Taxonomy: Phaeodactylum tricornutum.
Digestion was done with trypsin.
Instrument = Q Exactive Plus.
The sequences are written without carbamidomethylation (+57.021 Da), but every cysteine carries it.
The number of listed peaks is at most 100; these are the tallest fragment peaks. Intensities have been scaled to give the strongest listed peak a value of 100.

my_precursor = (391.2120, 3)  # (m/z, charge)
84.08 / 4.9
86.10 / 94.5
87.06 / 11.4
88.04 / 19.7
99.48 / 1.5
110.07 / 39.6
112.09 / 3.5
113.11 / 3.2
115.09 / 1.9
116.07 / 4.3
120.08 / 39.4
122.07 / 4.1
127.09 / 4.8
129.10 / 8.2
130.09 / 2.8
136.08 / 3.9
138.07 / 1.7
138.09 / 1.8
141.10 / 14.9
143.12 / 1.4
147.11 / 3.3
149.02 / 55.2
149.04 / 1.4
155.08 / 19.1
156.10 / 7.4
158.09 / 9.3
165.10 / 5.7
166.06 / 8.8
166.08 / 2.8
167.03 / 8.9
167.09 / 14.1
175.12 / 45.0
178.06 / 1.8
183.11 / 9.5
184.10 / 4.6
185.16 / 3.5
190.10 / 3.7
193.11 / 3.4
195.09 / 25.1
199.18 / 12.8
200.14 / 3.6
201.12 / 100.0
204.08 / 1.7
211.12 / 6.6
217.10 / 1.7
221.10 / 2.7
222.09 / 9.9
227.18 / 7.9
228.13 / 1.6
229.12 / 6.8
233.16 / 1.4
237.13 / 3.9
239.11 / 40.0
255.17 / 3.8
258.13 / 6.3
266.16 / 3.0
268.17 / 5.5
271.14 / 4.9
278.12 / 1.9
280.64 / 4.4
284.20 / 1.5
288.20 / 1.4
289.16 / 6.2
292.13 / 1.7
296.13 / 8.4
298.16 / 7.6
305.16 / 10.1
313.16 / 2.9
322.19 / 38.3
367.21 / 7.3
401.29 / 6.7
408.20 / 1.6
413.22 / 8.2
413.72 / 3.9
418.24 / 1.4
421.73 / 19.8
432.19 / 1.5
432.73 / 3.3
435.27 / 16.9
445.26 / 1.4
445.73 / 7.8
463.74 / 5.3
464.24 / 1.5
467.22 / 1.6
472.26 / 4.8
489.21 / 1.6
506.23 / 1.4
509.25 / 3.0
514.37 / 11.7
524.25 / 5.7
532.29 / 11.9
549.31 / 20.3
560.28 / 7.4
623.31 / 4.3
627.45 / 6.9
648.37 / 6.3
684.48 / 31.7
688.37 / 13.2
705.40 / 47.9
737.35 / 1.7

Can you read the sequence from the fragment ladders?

The precursor's neutral mass is 1170.614 Da, given m/z 391.2120 and charge 3+.

We read the y series from the C-terminus, starting from water plus a proton (19.018):
y1 175.12: +156.10 = R
y2 322.19: +147.07 = F
y3 435.27: +113.08 = L/I
y4 549.31: +114.04 = N
y5 648.37: +99.06 = V
y6 705.40: +57.03 = G
Taking the last y ion from MH+ leaves 466.22 = a gap of unknown composition

b-ion ladder, read starting at the N-terminus, from a single proton (1.007):
b2 229.12: +228.11 = a gap that could be D + L/I, or E + V, or M + P
b4 467.22: +238.10 = a gap that could be H + T
b5 524.25: +57.03 = G
b6 623.31: +99.06 = V

From these steps alone: [228.11 Da][238.10 Da]GVNLFR. Each L may be isoleucine.

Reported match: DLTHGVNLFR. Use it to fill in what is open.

228.11 = DL (calculated 228.111)
238.10 = TH (calculated 238.107)
Whole peptide: calculated 1170.615 Da, measured 1170.614.

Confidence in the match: firm, 99%
Fragment ions: [(86.10, "immonium L/I"), (87.06, "immonium N"), (88.04, "a1"), (110.07, "immonium H"), (112.09, "immonium R-NH3"), (120.08, "immonium F"), (158.09, "y1-NH3"), (167.09, "HG-CO internal"), (175.12, "y1"), (195.09, "HG internal"), (200.14, "NL-CO internal"), (201.12, "a2"), (211.12, "TH-CO internal"), (221.10, "TH-H2O internal"), (228.13, "NL internal"), (229.12, "b2"), (239.11, "TH internal"), (271.14, "GVN internal"), (278.12, "THG-H2O internal"), (296.13, "THG internal"), (305.16, "y2-NH3"), (322.19, "y2"), (408.20, "HGVN internal"), (413.22, "y7-NH3²⁺"), (418.24, "y3-NH3"), (421.73, "y7²⁺"), (435.27, "y3"), (463.74, "y8-NH3²⁺"), (467.22, "b4"), (472.26, "y8²⁺"), (506.23, "b5-H2O"), (524.25, "b5"), (532.29, "y4-NH3"), (549.31, "y4"), (623.31, "b6"), (648.37, "y5"), (688.37, "y6-NH3"), (705.40, "y6")]